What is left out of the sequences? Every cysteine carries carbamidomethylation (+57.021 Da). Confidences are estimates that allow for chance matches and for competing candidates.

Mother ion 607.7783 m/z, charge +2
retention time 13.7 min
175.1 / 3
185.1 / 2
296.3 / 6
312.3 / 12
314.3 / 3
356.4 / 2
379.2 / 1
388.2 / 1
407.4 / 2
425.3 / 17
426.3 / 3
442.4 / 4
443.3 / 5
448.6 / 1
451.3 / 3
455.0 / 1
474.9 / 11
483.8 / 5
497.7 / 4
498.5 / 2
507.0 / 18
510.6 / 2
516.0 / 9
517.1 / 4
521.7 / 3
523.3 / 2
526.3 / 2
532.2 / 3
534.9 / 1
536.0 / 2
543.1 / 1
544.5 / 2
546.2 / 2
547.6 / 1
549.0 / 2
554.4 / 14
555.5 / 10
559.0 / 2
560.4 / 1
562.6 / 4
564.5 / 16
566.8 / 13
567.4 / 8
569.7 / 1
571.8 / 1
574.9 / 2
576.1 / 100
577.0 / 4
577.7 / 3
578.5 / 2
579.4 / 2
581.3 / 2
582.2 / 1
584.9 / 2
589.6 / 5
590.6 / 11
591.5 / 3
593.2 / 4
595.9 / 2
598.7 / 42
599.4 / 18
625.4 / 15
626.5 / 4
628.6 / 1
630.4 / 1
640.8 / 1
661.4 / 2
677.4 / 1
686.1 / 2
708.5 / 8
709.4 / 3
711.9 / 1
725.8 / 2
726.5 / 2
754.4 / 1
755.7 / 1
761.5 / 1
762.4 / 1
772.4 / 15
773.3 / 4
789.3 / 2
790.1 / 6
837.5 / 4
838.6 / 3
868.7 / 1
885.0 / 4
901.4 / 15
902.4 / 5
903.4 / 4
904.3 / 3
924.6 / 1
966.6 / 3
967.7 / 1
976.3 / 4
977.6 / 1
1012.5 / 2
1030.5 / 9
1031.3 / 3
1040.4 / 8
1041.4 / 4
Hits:
- SPEEM(ox)AELHR 0.99
PTMs: oxidation on M5; Calculated mass: 1213.5397 Da; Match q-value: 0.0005; Taxon: Anaerotignum neopropionicum; Measured neutral mass: 1213.542 Da; Residues whose order the peaks leave open: E7-L8
Matched peaks: 175.1 [y1]; 185.1 [b2]; 296.3 [b3-H2O]; 312.3 [y2]; 314.3 [b3]; 425.3 [y3 or b4-H2O]; 443.3 [b4]; 451.3 [y7²⁺]; 507.0 [y8-H2O²⁺]; 516.0 [y8²⁺]; 554.4 [y4]; 564.5 [y9²⁺]; 598.7 [precursor-H2O²⁺]; 625.4 [y5]; 626.5 [y5 M+1]; 661.4 [b6]; 772.4 [y6]; 773.3 [y6 M+1]; 901.4 [y7]; 902.4 [y7 M+1]; 1030.5 [y8]; 1031.3 [y8 M+1]; 1040.4 [b9]; 1041.4 [b9 M+1]

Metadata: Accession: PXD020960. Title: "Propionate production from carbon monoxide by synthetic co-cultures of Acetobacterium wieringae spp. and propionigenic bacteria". Organisms in this study: Acetobacterium wieringae and Anaerotignum neopropionicum DSM 3847. The proteins were cleaved with trypsin. Precursors were fragmented using CID; instrument: LTQ Orbitrap. Fragments were measured at unit resolution, so match them within 0.5 m/z.